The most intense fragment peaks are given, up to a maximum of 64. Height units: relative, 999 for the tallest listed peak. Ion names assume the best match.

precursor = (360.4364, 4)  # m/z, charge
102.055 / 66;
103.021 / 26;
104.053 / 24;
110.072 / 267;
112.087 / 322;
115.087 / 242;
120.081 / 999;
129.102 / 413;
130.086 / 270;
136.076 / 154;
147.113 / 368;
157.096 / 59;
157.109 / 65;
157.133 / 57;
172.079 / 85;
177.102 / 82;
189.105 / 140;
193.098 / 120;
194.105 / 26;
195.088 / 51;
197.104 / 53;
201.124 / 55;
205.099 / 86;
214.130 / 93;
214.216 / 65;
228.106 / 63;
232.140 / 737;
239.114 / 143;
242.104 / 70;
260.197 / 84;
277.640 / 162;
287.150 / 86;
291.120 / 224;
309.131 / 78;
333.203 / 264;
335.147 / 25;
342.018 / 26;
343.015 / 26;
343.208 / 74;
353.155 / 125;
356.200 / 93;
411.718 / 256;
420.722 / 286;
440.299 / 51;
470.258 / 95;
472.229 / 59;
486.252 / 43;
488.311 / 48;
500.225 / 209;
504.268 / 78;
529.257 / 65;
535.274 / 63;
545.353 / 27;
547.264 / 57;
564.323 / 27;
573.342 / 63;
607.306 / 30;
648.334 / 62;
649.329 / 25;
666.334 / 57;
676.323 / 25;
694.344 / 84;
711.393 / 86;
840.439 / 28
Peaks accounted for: 147.11: y1+ +K, 564.32: y4+ +RNF, 711.39: y5+ +F, 356.20: y5++, 840.44: y6+ +E, 420.72: y6++, 470.26: y7++ +V, 239.11: b2+ +HT, 353.16: b3+ +N, 500.23: b4+ +F, 129.10: y1-H2O+, 130.09: y1-NH3+, 411.72: y6-H2O++, 535.27: y8-NH3++, 335.15: b3-H2O+, 242.10: b4-NH3++, 472.23: a4+, 547.26: internal-EFRN, 102.06: imm E, 110.07: imm H, 112.09: imm R-NH3, 120.08: imm F
Leading candidate: HTNFVEFRNFK, 99%
Modified residues: none; Molecular formula: C67H95N19O17; Calculated monoisotopic mass: 1437.7153 Da; Error: +0.8 ppm; Backbone bonds with an ion: 7 of 10; Observed mass: 1437.716 Da; Residues the ladder does not order: H1-T2, R8-F10

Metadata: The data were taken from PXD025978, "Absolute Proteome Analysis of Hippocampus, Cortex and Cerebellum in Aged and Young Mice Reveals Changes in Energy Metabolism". The sample is from Mus musculus. The sample: strain: C57BL/10J; extract: SDS lysate, MED FASP LysC and trypsin digest. Peptides were generated by digestion with trypsin. Setup: Q Exactive HF, HCD.